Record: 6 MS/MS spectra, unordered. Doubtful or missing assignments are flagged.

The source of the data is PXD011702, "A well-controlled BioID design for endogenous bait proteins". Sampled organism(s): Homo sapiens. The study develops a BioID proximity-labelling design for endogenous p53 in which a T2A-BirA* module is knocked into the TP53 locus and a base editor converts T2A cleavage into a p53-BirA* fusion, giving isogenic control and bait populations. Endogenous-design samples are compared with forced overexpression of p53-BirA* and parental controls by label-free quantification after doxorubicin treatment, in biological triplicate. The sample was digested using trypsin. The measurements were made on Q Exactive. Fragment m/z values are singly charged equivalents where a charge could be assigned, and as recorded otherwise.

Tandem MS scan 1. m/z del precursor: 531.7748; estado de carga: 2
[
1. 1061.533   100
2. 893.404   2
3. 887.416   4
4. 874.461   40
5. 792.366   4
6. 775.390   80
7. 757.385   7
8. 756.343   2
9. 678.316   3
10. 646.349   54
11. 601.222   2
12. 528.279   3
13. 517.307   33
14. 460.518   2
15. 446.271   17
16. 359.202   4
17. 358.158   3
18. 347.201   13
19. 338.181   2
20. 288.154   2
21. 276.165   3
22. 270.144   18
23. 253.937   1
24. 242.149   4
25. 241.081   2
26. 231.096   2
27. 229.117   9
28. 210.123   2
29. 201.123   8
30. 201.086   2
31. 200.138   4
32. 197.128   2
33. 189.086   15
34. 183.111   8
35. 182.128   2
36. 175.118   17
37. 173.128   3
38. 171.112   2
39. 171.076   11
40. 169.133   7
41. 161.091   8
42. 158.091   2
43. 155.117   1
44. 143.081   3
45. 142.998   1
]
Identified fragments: [(158.091, "y1-NH3"), (161.091, "a2"), (171.076, "b2-H2O"), (171.112, "internal-AV"), (173.128, "internal-TV-CO"), (175.118, "y1"), (183.111, "internal-TV-H2O"), (189.086, "b2"), (201.086, "internal-EA"), (201.123, "internal-TV"), (229.117, "internal-VE"), (242.149, "internal-AVA"), (270.144, "b3-H2O"), (276.165, "y2"), (288.154, "b3"), (347.201, "y3"), (358.158, "internal-VEE"), (446.271, "y4"), (517.307, "y5"), (646.349, "y6"), (757.385, "y7-H2O"), (775.390, "y7"), (874.461, "y8")]
Match: STVEEAVATR
Conf.: 99%
Cleavages seen: 8 of 9; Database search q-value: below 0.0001; Protein's organism: Homo sapiens; Specificity: one end was not made by the enzyme

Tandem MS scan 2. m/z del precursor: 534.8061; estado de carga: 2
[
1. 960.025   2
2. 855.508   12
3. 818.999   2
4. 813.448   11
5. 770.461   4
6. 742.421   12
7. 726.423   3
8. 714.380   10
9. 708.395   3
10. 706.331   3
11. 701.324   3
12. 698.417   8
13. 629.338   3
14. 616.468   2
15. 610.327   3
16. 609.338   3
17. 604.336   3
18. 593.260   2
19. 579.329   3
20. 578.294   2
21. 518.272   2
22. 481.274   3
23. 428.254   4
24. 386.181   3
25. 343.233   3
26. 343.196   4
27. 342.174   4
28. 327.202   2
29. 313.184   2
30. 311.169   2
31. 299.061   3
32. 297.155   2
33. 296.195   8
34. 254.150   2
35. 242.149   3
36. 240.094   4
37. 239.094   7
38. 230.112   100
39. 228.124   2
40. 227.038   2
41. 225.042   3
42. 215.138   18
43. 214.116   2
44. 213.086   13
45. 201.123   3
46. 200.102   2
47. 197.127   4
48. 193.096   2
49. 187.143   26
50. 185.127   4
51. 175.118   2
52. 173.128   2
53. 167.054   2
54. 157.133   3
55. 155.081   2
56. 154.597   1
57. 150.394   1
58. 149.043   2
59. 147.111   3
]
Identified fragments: [(173.128, "internal-VT-CO"), (201.123, "internal-VT"), (213.086, "y2-NH3"), (230.112, "y2"), (242.149, "internal-IQ"), (327.202, "b3"), (343.196, "y3"), (428.254, "b4"), (708.395, "b7-H2O"), (726.423, "b7"), (742.421, "y7")]
Match: NLVTGIQLNP
Conf.: 30%
Other possibilities: other 70%

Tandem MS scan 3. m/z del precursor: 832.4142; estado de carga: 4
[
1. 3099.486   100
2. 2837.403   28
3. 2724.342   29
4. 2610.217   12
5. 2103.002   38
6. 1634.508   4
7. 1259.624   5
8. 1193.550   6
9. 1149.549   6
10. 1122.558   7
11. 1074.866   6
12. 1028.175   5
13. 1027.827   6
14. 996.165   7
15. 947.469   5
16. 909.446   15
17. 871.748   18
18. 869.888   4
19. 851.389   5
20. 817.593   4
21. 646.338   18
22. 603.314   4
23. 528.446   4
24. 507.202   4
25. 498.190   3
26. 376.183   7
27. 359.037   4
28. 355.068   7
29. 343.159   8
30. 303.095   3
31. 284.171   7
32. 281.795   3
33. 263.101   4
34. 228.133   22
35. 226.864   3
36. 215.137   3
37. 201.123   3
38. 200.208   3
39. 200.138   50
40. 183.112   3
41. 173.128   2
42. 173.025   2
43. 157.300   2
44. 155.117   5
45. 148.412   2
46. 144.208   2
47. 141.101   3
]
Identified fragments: [(173.128, "internal-LS-CO"), (183.112, "internal-LS-H2O"), (200.138, "a2"), (201.123, "internal-LS"), (228.133, "b2"), (263.101, "internal-DF"), (284.171, "y2"), (343.159, "b3"), (376.183, "internal-IDF"), (603.314, "b5"), (646.338, "y5"), (1122.558, "y9"), (1259.624, "y10"), (2103.002, "y18"), (2724.342, "y24"), (2837.403, "y25"), (3099.486, "y27")]
Match: NIDFLLNLSGHPEFEAGNVHTDFIPQHHK
Conf.: 90%
Cleavages seen: 9 of 28; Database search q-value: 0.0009; Protein's organism: Homo sapiens; Specificity: one end was not made by the enzyme

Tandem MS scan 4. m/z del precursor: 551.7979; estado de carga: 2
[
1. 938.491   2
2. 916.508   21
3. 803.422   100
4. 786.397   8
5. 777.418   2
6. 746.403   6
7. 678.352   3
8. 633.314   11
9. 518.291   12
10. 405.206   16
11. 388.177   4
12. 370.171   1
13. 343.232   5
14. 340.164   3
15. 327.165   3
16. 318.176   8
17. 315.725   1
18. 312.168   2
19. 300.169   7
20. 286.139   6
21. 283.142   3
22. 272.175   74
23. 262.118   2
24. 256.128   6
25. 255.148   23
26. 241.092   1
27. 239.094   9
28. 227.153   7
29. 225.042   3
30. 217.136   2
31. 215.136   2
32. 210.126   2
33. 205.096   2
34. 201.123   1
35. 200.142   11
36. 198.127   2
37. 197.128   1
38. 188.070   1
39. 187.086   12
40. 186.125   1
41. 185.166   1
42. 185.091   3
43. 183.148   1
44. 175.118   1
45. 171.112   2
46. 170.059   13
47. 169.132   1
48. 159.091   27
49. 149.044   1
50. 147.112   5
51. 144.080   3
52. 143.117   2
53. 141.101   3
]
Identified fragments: [(143.117, "internal-IG-CO"), (147.112, "y1"), (159.091, "imm. W"), (171.112, "internal-IG"), (201.123, "internal-LS"), (272.175, "a2"), (286.139, "internal-GLD"), (300.169, "b2"), (318.176, "y3"), (388.177, "y4-NH3"), (405.206, "y4"), (518.291, "y5"), (633.314, "y6"), (746.403, "y7"), (786.397, "y8-NH3"), (803.422, "y8"), (916.508, "y9")]
Match: WIGLDLSNGK
Conf.: 99%
Cleavages seen: 8 of 9; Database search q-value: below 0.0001; Protein's organism: Homo sapiens

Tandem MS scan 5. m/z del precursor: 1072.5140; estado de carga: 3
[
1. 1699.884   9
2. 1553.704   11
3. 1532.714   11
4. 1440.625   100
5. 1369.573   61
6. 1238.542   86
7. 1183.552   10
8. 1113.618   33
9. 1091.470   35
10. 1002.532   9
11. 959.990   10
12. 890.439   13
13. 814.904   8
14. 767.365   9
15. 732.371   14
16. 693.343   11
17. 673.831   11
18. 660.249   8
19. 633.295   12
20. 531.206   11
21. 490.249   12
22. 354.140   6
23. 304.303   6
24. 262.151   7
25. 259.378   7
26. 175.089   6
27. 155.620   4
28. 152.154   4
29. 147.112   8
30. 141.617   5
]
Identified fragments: [(147.112, "y1"), (490.249, "y4"), (732.371, "y6"), (1002.532, "b9"), (1091.470, "y9"), (1238.542, "y10"), (1532.714, "b14")]
Match: IAQDFLNSIDQTGELLAM[+15.9949]FEDDEIDEVK as its M+1 isotope
Conf.: 90%
Cleavages seen: 7 of 27; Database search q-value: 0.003; Protein's organism: Homo sapiens

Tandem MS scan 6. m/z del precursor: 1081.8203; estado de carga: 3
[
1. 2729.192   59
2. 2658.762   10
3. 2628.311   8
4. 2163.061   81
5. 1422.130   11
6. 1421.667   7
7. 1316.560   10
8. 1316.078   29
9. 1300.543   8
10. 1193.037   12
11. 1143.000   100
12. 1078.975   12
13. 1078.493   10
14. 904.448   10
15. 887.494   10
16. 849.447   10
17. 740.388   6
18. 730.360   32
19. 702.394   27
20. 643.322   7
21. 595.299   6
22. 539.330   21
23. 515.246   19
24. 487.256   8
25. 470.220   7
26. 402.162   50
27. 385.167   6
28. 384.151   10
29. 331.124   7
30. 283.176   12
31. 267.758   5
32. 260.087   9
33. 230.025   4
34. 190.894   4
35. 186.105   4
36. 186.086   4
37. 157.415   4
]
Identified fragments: [(260.087, "b3"), (283.176, "internal-PGK"), (331.124, "b4"), (384.151, "b5-H2O"), (402.162, "b5"), (515.246, "b6"), (539.330, "y5"), (702.394, "y6"), (904.448, "y8"), (1143.000, "y18 2+"), (1421.667, "y23 2+"), (2729.192, "y22")]
Match: SGDAAIVDMVPGKPMC[+305.0682]VESFSDYPPLGR
Conf.: 30%
Other possibilities: other 70%